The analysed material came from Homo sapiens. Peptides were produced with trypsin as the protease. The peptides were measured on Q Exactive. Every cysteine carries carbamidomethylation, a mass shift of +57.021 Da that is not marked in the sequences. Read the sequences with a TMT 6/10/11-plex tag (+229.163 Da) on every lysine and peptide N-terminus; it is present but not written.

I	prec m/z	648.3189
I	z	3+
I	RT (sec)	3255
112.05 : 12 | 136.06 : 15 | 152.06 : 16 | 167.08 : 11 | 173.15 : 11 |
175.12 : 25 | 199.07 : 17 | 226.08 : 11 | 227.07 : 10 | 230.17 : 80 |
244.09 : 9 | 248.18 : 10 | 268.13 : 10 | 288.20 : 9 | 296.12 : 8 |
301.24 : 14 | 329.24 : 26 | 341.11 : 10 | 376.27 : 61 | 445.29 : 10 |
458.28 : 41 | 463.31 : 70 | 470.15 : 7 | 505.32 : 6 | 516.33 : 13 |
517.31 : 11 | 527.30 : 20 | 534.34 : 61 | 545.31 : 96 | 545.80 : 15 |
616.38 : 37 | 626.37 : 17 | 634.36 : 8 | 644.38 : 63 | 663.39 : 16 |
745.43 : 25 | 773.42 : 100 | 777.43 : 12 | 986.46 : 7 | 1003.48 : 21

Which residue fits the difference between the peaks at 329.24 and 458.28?
Peak-to-peak difference 129.04; matches glutamate (E), residue mass 129.04.

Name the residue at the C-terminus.
The residue is lysine (K).

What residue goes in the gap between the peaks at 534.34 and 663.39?
The residue mass of glutamate (E) is 129.04, which matches the gap of 129.05.

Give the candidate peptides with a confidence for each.
  VESVEPS(+79.97)ENEASK, probability 99%

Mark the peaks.
226.08  internal EN-H2O
230.17  cleaved tag
244.09  internal EN
301.24  a1
329.24  b1
376.27  y1
445.29  y2-H2O
458.28  b2
463.31  y2
516.33  y3-H2O
517.31  a3
527.30  b3-H2O
534.34  y3
545.31  b3
616.38  a4
626.37  b4-H2O
644.38  b4
663.39  y4
745.43  a5
773.42  b5
777.43  y5

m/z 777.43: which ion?
m/z 777.43 is assigned as y5, that is, the last 5 residues (NEASK), charge 1+.

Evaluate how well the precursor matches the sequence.
Compared with the calculated m/z (648.3185), the error amounts to +0.5 ppm.